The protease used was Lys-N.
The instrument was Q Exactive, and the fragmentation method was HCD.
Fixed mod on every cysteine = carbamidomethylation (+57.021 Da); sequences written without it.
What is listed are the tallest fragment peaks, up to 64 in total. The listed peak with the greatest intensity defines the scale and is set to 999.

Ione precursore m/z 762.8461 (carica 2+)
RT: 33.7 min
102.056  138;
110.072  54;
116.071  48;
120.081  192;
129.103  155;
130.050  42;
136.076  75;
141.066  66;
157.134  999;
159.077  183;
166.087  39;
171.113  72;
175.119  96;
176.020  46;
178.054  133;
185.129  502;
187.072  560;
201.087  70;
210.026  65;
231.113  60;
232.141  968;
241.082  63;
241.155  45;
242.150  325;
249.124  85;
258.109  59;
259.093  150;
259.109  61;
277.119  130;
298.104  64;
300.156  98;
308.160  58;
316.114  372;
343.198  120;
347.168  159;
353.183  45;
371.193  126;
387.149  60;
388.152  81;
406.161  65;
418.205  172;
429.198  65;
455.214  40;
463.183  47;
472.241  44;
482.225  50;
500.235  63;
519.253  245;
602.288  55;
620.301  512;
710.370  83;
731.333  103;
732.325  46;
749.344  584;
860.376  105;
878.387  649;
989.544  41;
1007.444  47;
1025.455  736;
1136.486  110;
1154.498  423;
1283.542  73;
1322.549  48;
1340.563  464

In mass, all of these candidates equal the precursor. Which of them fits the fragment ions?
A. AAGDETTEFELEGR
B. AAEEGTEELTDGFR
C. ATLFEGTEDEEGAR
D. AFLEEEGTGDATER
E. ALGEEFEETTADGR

E
Compare the matched b and y ions: 2 for A, 1 for B, 1 for C, 2 for D and 16 for E.

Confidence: 0.99
Ion assignments: 102.056 is imm E, 120.081 is imm F, 157.134 is a2, 159.077 is internal-GE-CO, 171.113 is internal-LG, 175.119 is y1, 185.129 is b2, 187.072 is internal-GE, 232.141 is y2, 241.082 is internal-EE-H2O, 242.150 is b3, 249.124 is internal-EF-CO, 259.093 is internal-EE, 259.109 is internal-EF-H2O, 277.119 is internal-EF, 298.104 is internal-GEE-H2O, 300.156 is internal-LGE, 316.114 is internal-GEE, 343.198 is a4, 347.168 is y3, 353.183 is b4-H2O, 371.193 is b4, 388.152 is internal-EEF-H2O, 406.161 is internal-EEF, 418.205 is y4, 429.198 is internal-LGEE, 463.183 is internal-GEEF, 472.241 is a5, 482.225 is b5-H2O, 500.235 is b5, 519.253 is y5, 602.288 is y6-H2O, 620.301 is y6, 731.333 is y7-H2O, 732.325 is y7-NH3, 749.344 is y7, 860.376 is y8-H2O, 878.387 is y8, 1007.444 is y9-H2O, 1025.455 is y9, 1136.486 is y10-H2O, 1154.498 is y10, 1283.542 is y11, 1322.549 is y12-H2O, 1340.563 is y12